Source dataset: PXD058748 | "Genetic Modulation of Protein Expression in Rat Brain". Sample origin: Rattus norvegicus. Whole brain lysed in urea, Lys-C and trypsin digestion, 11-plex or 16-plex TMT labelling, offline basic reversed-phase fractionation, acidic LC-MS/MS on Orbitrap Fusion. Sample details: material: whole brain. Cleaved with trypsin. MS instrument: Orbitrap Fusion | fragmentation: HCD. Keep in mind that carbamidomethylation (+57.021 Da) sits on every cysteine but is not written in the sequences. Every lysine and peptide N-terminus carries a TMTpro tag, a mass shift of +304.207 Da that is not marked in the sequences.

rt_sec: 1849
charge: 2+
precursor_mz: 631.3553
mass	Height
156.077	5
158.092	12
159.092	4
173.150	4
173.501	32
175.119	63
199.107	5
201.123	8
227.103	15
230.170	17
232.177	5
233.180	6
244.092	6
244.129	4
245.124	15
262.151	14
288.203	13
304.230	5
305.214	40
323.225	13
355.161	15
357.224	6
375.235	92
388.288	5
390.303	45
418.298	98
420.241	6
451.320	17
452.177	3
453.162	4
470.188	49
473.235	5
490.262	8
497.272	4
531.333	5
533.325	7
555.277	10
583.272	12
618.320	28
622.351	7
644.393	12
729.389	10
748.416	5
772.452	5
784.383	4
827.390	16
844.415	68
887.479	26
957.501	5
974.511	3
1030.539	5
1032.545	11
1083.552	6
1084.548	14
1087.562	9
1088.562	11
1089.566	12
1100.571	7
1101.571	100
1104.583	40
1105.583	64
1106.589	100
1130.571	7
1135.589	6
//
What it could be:
#1 LPEQDISR - 99%
Mass error: -3.0 ppm
Matched intensity: 53%
Bond coverage: 6 of 7
Precursor neutral mass: 1260.696 Da
Fragment annotation:
b(1) 418.30
y(3) 375.24
y(7) 844.42
y(1) 175.12
int. PEQD 470.19
a(1) 390.30
intact tag 305.21
y(5) 618.32
b(5) 887.48
y(7)-NH3 827.39
y(2)-NH3 245.12
int. PE 227.10
int. PEQ 355.16
y(2) 262.15
int. PEQDI 583.27
y(1)-NH3 158.09
b(3) 644.39
y(4) 490.26
int. IS 201.12
p-H2O++ 622.35
y(3)-H2O 357.22
int. QD 244.09
y(4)-NH3 473.24
int. PE-CO 199.11
b(4) 772.45